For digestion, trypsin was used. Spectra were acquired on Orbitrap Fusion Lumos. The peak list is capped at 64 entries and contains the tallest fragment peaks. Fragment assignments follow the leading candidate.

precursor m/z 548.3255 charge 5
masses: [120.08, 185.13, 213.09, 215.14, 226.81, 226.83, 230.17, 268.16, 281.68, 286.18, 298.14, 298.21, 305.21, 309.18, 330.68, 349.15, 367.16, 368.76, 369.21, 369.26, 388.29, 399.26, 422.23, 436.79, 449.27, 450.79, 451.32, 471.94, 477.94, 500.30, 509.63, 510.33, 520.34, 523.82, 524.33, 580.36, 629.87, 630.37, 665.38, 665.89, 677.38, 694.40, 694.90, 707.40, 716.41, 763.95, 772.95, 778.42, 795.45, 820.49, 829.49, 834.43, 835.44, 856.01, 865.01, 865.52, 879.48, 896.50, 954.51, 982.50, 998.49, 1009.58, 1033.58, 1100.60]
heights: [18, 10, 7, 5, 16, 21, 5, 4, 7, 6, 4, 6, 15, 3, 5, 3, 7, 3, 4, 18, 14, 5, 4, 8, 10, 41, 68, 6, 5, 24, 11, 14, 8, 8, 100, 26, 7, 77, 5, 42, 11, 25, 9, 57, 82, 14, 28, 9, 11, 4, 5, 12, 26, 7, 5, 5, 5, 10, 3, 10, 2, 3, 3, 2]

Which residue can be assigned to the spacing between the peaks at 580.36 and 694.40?
The match is asparagine (N): gap 114.04, residue mass 114.04.

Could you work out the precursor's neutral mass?
The calculation (m/z − 1.00728) × 5 returns 2736.591 Da.

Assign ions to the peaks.
451.32: y1 +K(tmtpro)
580.36: y2 +E
694.40: y3 +N
795.45: y4 +T
896.50: y5 +T
1009.58: y6 +L
369.26: b1^2 +(tmtpro)-K(tmtpro)
450.79: b2^2 +Y
524.33: b3^2 +F
630.37: b5^2 +PD
665.89: b6^2 +A
716.41: b7^2 +T
772.95: b8^2 +I
829.49: b9^2 +L
865.01: b10^2 +A
281.68: y2-H2O^2
677.38: y3-NH3
778.42: y4-NH3
707.40: b7-H2O^2
763.95: b8-H2O^2
820.49: b9-H2O^2
856.01: b10-H2O^2
185.13: int. LA
213.09: int. PD
215.14: int. TI
268.16: int. ATI-H2O
286.18: int. ATI
298.21: int. ILA
399.26: int. ATIL
120.08: immonium F
305.21: intact tag
865.52: b10^2 iso1

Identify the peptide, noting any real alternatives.
(tmtpro)-K(tmtpro)YFPDATILALTTNEK(tmtpro)
Reliability: very strong

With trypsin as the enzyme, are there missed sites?
Missed cleavage count: 1; located after K1.